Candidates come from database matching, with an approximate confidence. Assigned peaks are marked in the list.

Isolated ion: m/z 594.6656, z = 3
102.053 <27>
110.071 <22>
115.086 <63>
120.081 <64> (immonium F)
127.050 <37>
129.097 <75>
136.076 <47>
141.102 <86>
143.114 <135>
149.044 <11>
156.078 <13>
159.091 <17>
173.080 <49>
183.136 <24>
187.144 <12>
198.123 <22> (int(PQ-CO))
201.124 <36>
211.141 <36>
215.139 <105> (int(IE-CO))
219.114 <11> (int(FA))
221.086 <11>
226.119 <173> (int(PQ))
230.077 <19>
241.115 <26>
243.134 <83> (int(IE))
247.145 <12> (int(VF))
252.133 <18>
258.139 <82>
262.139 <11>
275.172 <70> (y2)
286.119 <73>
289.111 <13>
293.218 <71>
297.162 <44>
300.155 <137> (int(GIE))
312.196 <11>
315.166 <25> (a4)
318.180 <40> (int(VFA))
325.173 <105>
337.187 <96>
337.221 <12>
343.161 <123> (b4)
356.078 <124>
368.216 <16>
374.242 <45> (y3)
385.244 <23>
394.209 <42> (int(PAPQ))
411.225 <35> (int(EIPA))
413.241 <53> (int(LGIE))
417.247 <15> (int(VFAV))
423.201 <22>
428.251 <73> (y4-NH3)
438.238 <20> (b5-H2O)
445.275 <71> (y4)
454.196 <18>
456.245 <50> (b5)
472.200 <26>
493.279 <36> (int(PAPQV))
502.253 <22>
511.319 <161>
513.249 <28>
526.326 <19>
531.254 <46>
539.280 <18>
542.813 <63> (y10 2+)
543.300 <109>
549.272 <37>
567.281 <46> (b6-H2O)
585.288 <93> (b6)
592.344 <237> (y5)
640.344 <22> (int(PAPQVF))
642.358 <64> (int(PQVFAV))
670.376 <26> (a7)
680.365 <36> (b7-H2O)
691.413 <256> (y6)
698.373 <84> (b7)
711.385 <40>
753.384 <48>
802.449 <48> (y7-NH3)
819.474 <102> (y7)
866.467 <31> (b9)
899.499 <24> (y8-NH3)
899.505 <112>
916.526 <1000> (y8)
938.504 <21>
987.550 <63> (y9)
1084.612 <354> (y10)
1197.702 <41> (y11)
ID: GDLGIEIPAPQVFAVQK, 0.99
Mods: none | Theoretical neutral mass: 1780.9723 Da | Precursor mass error: +1.5 ppm | Share of listed intensity explained: 64% | Bonds covered: 12 of 16 | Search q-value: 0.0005

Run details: The digestion used trypsin.